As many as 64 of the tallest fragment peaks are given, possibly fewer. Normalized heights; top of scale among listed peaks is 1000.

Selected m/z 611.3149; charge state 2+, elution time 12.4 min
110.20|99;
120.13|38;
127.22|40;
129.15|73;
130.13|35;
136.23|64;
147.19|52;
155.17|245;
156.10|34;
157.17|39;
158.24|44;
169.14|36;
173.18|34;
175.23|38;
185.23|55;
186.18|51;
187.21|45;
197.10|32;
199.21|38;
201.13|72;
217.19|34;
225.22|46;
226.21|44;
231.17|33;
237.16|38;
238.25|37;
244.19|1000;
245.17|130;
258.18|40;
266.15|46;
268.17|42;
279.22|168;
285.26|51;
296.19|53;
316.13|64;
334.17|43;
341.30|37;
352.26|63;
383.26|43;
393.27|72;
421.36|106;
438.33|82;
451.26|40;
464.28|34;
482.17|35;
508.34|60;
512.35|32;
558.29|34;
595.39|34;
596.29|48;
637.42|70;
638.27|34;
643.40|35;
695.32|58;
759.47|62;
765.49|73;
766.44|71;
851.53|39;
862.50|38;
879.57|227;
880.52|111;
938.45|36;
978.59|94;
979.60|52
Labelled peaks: 147.19 -> y2; 244.19 -> y3; 938.45 -> y9; 185.23 -> b2; 421.36 -> b4; 508.34 -> b5; 637.42 -> b6; 765.49 -> b7; 879.57 -> b8; 978.59 -> b9; 129.15 -> y2-H2O; 862.50 -> b8-NH3; 157.17 -> a2; 393.27 -> a4; 851.53 -> a8; 110.20 -> imm. H; 638.27 -> b6 M+1; 880.52 -> b8 M+1; 979.60 -> b9 M+1
Peptide candidates: {"IAVHSEQNVPGA": 0.99}
Modified residues: none
Formula: C52H84N16O18
Theoretical neutral mass: 1220.6149 Da
Precursor mass error: +0.2 ppm
Intensity explained: 49%
Bond coverage: 9 of 11
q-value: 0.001
From protein: Hexamerin 110 (Hex110, A0A7M6UMR7)
Position in protein: 522-533
Cleavage: one end was not made by the enzyme
Order not shown by the fragments: I1-A2, G11-A12

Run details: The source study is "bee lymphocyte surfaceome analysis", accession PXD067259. The sample is from Apis mellifera. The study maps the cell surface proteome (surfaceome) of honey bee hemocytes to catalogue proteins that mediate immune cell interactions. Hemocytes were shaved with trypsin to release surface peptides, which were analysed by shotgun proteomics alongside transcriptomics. Sample details: material: hemocytes; extract: cell-surface tryptic shaving peptides. Digestion enzyme: trypsin. Spectra were acquired by HCD fragmentation; the instrument was Orbitrap Exploris 240. Fragment tolerance: 0.5 m/z.